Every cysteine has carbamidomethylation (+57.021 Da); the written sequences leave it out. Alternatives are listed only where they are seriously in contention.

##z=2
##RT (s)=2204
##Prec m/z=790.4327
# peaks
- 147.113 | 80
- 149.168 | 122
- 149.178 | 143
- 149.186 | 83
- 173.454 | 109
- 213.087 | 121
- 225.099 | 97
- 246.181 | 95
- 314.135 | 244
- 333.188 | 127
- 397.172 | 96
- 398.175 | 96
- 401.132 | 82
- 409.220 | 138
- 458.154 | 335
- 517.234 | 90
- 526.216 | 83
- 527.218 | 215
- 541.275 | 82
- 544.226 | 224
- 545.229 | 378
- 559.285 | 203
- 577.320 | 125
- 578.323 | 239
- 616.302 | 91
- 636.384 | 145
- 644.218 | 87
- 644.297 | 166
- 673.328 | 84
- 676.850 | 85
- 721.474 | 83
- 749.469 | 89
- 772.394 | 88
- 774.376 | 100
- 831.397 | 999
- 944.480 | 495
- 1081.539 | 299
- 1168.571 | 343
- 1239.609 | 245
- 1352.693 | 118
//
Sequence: KVIASHIGTNPETGR (0.99)
Calculated monoisotopic mass: 1578.8478 Da | Bonds covered: 10 of 14 | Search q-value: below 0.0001 | Measured neutral mass: 1578.851 Da
Labelled peaks: y8 = 831.397, y9 = 944.480, y11 = 1168.571, y10 = 1081.539, y12 = 1239.609, y5 = 559.285, b6 = 636.384, internal-IASH = 409.220, y3 = 333.188, y13 = 1352.693, y7 = 774.376, internal-SH = 225.099, b7 = 749.469, y13²⁺ = 676.850, y6 = 673.328, a7 = 721.474, y10²⁺ = 541.275

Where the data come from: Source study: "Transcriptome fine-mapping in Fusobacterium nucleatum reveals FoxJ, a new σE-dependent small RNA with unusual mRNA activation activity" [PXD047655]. The sample was prepared from Fusobacterium nucleatum subsp. nucleatum ATCC 23726. Experimental condition: strain: ATCC 23726; material: cells; genome: NZ_CP028109.1. Enzyme: trypsin. Acquisition: HCD on Orbitrap Fusion.